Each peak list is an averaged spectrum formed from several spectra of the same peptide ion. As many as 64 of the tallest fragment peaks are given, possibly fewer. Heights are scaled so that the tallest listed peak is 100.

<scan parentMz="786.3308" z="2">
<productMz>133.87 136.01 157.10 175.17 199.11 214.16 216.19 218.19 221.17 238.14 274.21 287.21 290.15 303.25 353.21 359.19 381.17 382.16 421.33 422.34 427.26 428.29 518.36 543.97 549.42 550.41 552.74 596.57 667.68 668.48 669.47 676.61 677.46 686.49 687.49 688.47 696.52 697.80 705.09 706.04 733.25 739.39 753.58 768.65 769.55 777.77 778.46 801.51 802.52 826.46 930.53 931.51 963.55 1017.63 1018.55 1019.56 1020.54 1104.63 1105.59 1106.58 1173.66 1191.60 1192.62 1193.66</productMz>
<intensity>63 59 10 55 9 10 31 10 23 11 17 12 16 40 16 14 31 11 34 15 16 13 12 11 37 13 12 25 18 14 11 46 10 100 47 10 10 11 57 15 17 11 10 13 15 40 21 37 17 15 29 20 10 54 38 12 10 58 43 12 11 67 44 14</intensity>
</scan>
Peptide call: YGC[+57.0215]SSSEDHQFVR (prob. 99%)
Modified residues: carbamidomethylation on C3
Molecular formula: C65H94N20O24S
Theoretical neutral mass: 1570.6471 Da
Bond coverage: 12 of 12
Ion assignments: 157.10 y1-18, 175.17 y1, 221.17 b2, 274.21 y2, 353.21 a3, 381.17 b3, 382.16 b3 M+1, 421.33 y3, 549.42 y4, 550.41 y4 M+1, 552.74 y9(2+), 596.57 y10(2+), 676.61 y11(2+), 686.49 y5, 687.49 y5 M+1, 705.09 y12(2+), 777.77 prec-18(2+), 801.51 y6, 802.52 y6 M+1, 930.53 y7, 931.51 y7 M+1, 1017.63 y8, 1018.55 y8 M+1, 1104.63 y9, 1105.59 y9 M+1, 1173.66 y10-18, 1191.60 y10, 1192.62 y10 M+1

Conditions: The biological source of the sample is Zea mays. Fragmented by HCD. Fragments were measured at unit resolution, so match them within 0.5 m/z.